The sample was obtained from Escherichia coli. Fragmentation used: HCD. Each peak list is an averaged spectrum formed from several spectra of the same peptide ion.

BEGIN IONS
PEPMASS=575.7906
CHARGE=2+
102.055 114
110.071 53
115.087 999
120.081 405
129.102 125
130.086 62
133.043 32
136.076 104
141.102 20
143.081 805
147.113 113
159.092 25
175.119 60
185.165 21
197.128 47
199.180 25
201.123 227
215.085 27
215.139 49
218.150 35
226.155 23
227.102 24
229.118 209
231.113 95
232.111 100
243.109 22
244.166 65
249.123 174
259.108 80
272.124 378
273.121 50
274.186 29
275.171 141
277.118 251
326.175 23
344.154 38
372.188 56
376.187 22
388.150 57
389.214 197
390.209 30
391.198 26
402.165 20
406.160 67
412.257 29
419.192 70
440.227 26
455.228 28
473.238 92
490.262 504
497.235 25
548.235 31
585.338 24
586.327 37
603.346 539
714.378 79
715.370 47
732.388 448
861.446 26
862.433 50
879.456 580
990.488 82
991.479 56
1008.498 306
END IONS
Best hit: (carb)-VEFEITNGAK
P(correct): 99%
Modified residues: carbamylation on the N-terminus; Elemental formula: C50H79N13O18; Matched intensity: 87%; Bonds covered: 9 of 9; From protein: Cold shock-like protein CspE (cspE, P0A972); Position in protein: 50-59; Residues whose order the peaks leave open: none
Assignments: 147.113 y1 +K, 218.150 y2 +A, 275.171 y3 +G, 389.214 y4 +N, 490.262 y5 +T, 603.346 y6 +I, 732.388 y7 +E, 879.456 y8 +F, 440.227 y8++, 1008.498 y9 +E, 143.081 b1 +(carb)-V, 272.124 b2 +E, 419.192 b3 +F, 548.235 b4 +E, 129.102 y1-H2O, 130.086 y1-NH3, 201.123 y2-NH3, 372.188 y4-NH3, 473.238 y5-NH3, 585.338 y6-H2O, 714.378 y7-H2O, 861.446 y8-H2O, 862.433 y8-NH3, 990.488 y9-H2O, 991.479 y9-NH3, 115.087 a1, 391.198 a3, 197.128 int(IT-H2O), 215.139 int(IT), 243.109 int(NGA), 249.123 int(EF-CO), 259.108 int(EF-H2O), 273.121 int(TNG), 277.118 int(EF), 344.154 int(TNGA), 388.150 int(EFE-H2O), 406.160 int(EFE), 102.055 imm(E), 120.081 imm(F), 715.370 y7-H2O isotope